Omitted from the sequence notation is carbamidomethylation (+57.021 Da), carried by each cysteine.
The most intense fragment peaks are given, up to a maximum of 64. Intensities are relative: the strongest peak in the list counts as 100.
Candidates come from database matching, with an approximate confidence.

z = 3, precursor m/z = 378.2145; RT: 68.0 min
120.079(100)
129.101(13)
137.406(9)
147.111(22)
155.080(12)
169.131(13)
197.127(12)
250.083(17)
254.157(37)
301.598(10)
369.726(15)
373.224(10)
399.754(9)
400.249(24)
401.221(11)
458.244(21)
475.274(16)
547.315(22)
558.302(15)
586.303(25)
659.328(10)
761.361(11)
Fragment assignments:
* 147.111 = y1
* 400.249 = y4
* 547.315 = y5
* 254.157 = b2
* 401.221 = b3
* 458.244 = b4
* 586.303 = b5
* 129.101 = y1-H2O
* 155.080 = GP internal
* 169.131 = PV-CO internal
* 197.127 = PV internal
* 120.079 = imm. F
Suggested sequence: RPFGQFGPVK
Certainty: 99%
Calculated mass: 1131.6189 Da
Precursor error: +2.4 ppm
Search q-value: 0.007
Measured neutral mass: 1131.622 Da
Residues whose order the peaks leave open: R1-P2, G7-V9

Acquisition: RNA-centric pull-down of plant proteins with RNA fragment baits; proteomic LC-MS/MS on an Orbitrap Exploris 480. Recorded for this sample: organism: Nicotiana benthamiana. The peptides come from proteins digested with trypsin. Tandem mass spectra were obtained on Orbitrap Exploris 480 by means of HCD fragmentation.